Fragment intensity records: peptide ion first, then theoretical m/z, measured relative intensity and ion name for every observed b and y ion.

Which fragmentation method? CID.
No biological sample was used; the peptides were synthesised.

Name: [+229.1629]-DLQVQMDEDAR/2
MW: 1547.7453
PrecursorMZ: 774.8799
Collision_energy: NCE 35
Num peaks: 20
246.16 44 y2
345.20 19 b1
361.18 4 y3
458.28 9 b2
490.23 25 y4
586.34 27 b3
602.78 2 y10++
605.25 6 y5
685.41 22 b4
736.29 6 y6
813.47 18 b5
864.35 9 y7
944.51 10 b6
963.42 12 y8
1059.53 52 b7
1091.48 10 y9
1188.58 10 b8
1204.56 20 y10
1303.60 100 b9
1374.64 9 b10

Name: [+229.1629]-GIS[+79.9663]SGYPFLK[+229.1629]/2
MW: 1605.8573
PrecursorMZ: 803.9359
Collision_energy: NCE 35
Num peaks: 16
287.19 5 b1
376.28 18 y1
400.28 6 b2
489.36 11 y2
567.27 3 b3
636.43 3 y3
654.31 2 b4
711.33 8 b5
733.48 100 y4
874.39 49 b6
896.54 10 y5
953.57 14 y6
1040.60 47 y7
1118.51 3 b8
1207.60 4 y8
1231.60 10 b9

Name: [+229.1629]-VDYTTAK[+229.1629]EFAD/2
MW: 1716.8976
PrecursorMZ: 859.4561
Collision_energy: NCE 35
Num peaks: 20
329.24 11 b1
444.27 74 b2
505.77 3 y7++
556.30 7 y8++
607.33 17 b3
619.36 36 b7++
637.83 3 y9++
683.88 97 b8++
708.38 17 b4
757.42 100 b9++
792.94 79 b10++
809.42 11 b5
838.45 20 y5
880.46 9 b6
909.49 16 y6
1010.54 22 y7
1111.58 25 y8
1237.72 3 b7
1274.65 60 y9
1389.67 26 y10

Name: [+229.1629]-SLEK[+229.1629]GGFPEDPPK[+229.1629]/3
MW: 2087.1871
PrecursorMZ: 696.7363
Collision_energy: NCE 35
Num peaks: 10
376.28 12 y1
473.33 3 y2
515.82 2 b6++
559.33 1 b3
570.38 35 y3
589.35 12 b7++
702.40 1 b9++
759.91 100 b10++
911.50 2 y6
1177.70 1 b7

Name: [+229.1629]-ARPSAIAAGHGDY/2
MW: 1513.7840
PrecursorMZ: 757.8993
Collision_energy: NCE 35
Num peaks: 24
301.21 1 b1
310.13 1 y6++
437.71 2 y9++
457.31 3 b2
484.30 3 b8++
491.19 5 y4
512.81 16 b9++
529.75 1 y11++
548.21 5 y5
581.34 22 b10++
609.85 23 b11++
619.25 11 y6
641.39 1 b4
667.36 100 b12++
690.28 6 y7
712.43 5 b5
803.37 1 y8
825.51 8 b6
874.41 1 y9
896.55 10 b7
967.59 14 b8
1024.61 20 b9
1058.49 5 y11
1214.59 1 y12

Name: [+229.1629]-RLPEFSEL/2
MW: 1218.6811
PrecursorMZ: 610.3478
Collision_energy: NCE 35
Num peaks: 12
363.23 19 b4++
386.27 8 b1
436.76 8 b5++
480.28 18 b6++
499.36 5 b2
544.80 100 b7++
721.34 8 y6
725.45 7 b4
834.42 3 y7
872.52 5 b5
959.55 4 b6
1088.59 3 b7

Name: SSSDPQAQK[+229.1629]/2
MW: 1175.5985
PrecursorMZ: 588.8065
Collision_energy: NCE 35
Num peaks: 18
175.07 3 b2
262.10 3 b3
376.28 45 y1
377.13 17 b4
400.75 100 y5++
458.26 15 y6++
474.18 3 b5
501.77 16 y7++
504.33 36 y2
545.29 6 y8++
575.37 28 y3
602.24 5 b6
673.28 19 b7
703.43 4 y4
800.48 33 y5
801.34 32 b8
915.51 4 y6
1002.54 3 y7

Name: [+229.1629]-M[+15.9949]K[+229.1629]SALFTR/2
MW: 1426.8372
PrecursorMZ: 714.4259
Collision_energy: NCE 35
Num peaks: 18
276.17 14 y2
377.21 10 b1
423.24 31 y3
446.77 10 b4++
503.31 17 b5++
526.33 48 y7++
536.32 24 y4
576.85 34 b6++
607.36 62 y5
627.37 69 b7++
694.39 93 y6
734.46 14 b2
821.50 17 b3
892.53 14 b4
1005.62 28 b5
1051.65 48 y7
1152.69 21 b6
1253.73 100 b7

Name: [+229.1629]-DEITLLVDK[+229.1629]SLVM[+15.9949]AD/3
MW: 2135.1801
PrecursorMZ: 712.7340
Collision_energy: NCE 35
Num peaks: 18
352.12 9 y3
451.19 6 y4
562.30 6 y8++
564.27 4 y5
587.32 1 b3
611.83 2 y9++
651.30 8 y6
668.37 13 y10++
688.37 3 b4
743.45 34 b9++
786.97 12 b10++
801.46 3 b5
843.51 50 b11++
893.04 100 b12++
914.54 3 b6
966.56 11 b13++
1013.61 1 b7
1123.59 2 y8

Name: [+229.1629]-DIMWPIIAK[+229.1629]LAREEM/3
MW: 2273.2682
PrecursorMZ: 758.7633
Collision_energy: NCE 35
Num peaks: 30
345.20 42 b1
458.28 37 b2
553.32 11 y7++
564.24 21 y4
588.83 13 y8++
589.32 97 b3
635.28 21 y5
645.38 21 y9++
701.92 11 y10++
748.37 21 y6
750.44 47 y11++
763.96 34 b9++
775.40 100 b4
820.50 39 b10++
843.48 61 y12++
856.02 34 b11++
872.45 8 b5
909.00 50 y13++
934.07 8 b12++
965.55 71 y14++
985.54 50 b6
998.59 3 b13++
1063.12 5 b14++
1098.62 8 b7
1105.62 18 y7
1169.66 5 b8
1176.66 26 y8
1289.74 16 y9
1402.83 3 y10
1499.88 21 y11

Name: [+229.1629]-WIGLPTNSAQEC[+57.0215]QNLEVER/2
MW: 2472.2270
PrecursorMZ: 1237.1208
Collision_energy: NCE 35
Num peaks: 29
403.23 6 y3
416.25 31 b1
529.33 37 b2
532.27 6 y4
586.36 75 b3
588.77 6 y9++
645.36 10 y5
699.44 100 b4
759.40 14 y6
887.46 12 y7
897.54 8 b6
944.45 4 y16++
1011.58 12 b7
1029.50 4 y18++
1047.49 22 y8
1098.61 10 b8
1169.65 10 b9
1176.53 12 y9
1297.71 8 b10
1304.59 12 y10
1375.63 8 y11
1426.75 10 b11
1462.66 14 y12
1576.70 6 y13
1586.78 6 b12
1677.75 4 y14
1714.84 4 b13
1774.80 80 y15
1944.91 16 y17

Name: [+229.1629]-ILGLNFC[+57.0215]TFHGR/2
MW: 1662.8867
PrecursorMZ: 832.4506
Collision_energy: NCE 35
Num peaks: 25
343.25 63 b1
369.20 4 y3
456.34 30 b2
513.36 28 b3
516.27 8 y4
576.27 11 y9++
604.79 1 y10++
617.32 8 y5
626.44 15 b4
661.33 7 y11++
716.88 10 b10++
740.49 28 b5
745.39 13 b11++
777.35 18 y6
887.56 13 b6
924.41 21 y7
1038.46 35 y8
1047.59 10 b7
1148.63 13 b8
1151.54 15 y9
1208.56 68 y10
1295.70 15 b9
1321.65 100 y11
1432.76 7 b10
1489.78 10 b11

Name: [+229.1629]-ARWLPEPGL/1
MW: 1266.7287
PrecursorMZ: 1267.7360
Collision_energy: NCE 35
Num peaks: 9
415.22 5 y4
457.31 5 b2
625.36 1 y6
643.39 4 b3
756.47 10 b4
853.52 3 b5
967.54 2 y8
982.57 100 b6
1136.64 8 b8

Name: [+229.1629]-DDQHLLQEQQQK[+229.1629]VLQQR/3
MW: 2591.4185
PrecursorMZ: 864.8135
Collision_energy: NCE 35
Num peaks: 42
303.18 3 y2
345.20 16 b1
363.17 13 b4++
419.72 8 b5++
431.24 8 y3
460.22 58 b2
500.83 3 y6++
540.29 8 b7++
544.32 13 y4
588.28 18 b3
604.81 13 b8++
628.89 16 y8++
643.39 8 y5
668.84 13 b9++
692.91 32 y9++
725.34 21 b4
732.87 11 b10++
757.44 37 y10++
796.90 5 b11++
821.47 63 y11++
838.43 47 b5
878.01 24 y12++
934.55 18 y13++
951.51 24 b6
975.53 32 b12++
1000.65 8 y6
1003.08 29 y14++
1025.06 13 b13++
1067.11 100 y15++
1079.57 16 b7
1081.60 34 b14++
1124.62 47 y16++
1128.71 8 y7
1145.63 32 b15++
1208.61 24 b8
1209.66 53 b16++
1256.76 8 y8
1336.67 8 b9
1384.82 8 y9
1513.86 5 y10
1641.92 5 y11
1755.01 3 y12